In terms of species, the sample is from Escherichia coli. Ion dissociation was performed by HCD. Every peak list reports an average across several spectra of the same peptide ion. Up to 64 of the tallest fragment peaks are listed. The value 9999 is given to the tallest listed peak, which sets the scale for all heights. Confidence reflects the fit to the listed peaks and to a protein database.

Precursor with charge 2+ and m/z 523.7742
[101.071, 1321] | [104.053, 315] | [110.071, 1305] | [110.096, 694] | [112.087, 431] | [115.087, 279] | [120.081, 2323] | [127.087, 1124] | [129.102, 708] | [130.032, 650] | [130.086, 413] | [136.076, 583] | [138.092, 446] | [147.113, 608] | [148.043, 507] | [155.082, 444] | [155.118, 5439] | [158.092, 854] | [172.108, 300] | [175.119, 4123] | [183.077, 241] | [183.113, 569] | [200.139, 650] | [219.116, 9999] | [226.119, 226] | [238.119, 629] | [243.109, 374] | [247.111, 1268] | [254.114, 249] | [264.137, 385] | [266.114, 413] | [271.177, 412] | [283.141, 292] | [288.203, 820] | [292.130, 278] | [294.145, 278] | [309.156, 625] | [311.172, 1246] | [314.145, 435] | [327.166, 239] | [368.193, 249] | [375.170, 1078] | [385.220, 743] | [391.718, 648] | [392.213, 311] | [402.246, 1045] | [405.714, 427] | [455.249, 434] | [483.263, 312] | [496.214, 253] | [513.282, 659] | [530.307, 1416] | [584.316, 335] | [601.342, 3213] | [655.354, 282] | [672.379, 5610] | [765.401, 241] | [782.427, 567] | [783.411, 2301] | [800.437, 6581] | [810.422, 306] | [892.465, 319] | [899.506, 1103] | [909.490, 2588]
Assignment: M(ox)VQAAQNLR [99%]
Modifications: oxidation on M1
Elemental formula: C42H75N15O14S
Calculated monoisotopic mass: 1045.5339 Da
Matched intensity: 64%
Backbone bonds with an ion: 8 of 8
Protein: 5-methyltetrahydropteroyltriglutamate--homocysteine methyltransferase (metE, P25665)
Protein positions: 743-751
Fragment annotation: 175.119 y(1), 288.203 y(2), 402.246 y(3), 530.307 y(4), 601.342 y(5), 672.379 y(6), 800.437 y(7), 899.506 y(8), 247.111 b(2), 375.170 b(3), 158.092 y(1)-NH3, 271.177 y(2)-NH3, 385.220 y(3)-NH3, 513.282 y(4)-NH3, 584.316 y(5)-NH3, 655.354 y(6)-NH3, 783.411 y(7)-NH3, 392.213 y(7)-NH3++, 183.113 b(2)-CH4SO, 311.172 b(3)-CH4SO, 219.116 a(2), 243.109 internal-QN, 314.145 internal-AQN, 101.071 imm. Q, 104.053 imm. M, 112.087 imm. R-NH3